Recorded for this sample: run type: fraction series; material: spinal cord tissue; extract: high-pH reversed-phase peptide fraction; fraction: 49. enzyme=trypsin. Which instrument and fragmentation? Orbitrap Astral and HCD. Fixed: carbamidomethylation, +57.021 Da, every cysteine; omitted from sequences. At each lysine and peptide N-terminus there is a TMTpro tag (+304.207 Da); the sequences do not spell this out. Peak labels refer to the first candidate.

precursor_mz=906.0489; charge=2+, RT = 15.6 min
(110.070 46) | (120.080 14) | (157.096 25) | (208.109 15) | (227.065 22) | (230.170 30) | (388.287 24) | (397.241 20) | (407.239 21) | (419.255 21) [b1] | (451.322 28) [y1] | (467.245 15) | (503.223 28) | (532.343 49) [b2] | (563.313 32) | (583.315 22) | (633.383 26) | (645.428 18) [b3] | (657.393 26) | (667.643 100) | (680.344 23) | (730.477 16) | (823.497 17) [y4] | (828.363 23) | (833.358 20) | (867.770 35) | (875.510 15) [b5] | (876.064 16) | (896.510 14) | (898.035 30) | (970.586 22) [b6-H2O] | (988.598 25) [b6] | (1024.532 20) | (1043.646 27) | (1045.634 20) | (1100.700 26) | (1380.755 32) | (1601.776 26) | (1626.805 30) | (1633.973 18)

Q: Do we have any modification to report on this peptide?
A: Modifications to report: none.

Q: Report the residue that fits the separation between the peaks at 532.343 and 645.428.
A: The step is 113.085; leucine or isoleucine (L/I) has residue mass 113.084 and matches it.

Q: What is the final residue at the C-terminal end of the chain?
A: It is lysine (K).

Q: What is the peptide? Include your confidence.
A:
1. NILETLLQMK - confident, 99%